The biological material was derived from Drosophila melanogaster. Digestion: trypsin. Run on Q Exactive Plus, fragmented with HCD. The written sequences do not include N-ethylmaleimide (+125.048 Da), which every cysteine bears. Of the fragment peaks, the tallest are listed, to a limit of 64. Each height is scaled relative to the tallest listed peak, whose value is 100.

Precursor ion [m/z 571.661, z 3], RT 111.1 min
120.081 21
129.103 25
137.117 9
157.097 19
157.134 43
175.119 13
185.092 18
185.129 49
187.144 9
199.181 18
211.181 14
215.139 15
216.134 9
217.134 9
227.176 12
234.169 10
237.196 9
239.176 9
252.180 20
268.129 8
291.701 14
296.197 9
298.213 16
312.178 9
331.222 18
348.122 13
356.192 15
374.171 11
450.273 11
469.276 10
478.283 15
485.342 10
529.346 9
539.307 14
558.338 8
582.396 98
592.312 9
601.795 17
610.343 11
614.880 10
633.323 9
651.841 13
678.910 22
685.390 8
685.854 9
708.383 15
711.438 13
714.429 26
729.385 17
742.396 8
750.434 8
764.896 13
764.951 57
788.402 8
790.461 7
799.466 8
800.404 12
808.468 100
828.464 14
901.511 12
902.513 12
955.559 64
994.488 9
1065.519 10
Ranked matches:
1) PSTAQIRPYAVAAVLR (probable, 90%)
Modified residues: none
Chemical formula: C77H129N23O21
Monoisotopic mass: 1711.9733 Da
Protein: Phenylalanine--tRNA ligase beta subunit (beta-PheRS, Q9VCA5)
Location: 112-127
Neutral mass: 1711.961 Da
Specificity: one end was not made by the enzyme
Stretches of unproven order: R7-V11, A12-L15
Fragment ions: a(2) at 157.10; y(1) at 175.12; b(2) at 185.09; b(3)-H2O at 268.13; y(5) at 529.35; y(10)++ at 558.34; y(11)++ at 614.88; y(12)++ at 678.91; y(13)++ at 714.43; y(14)++ at 764.95; y(15)-H2O++ at 799.47; y(15)++ at 808.47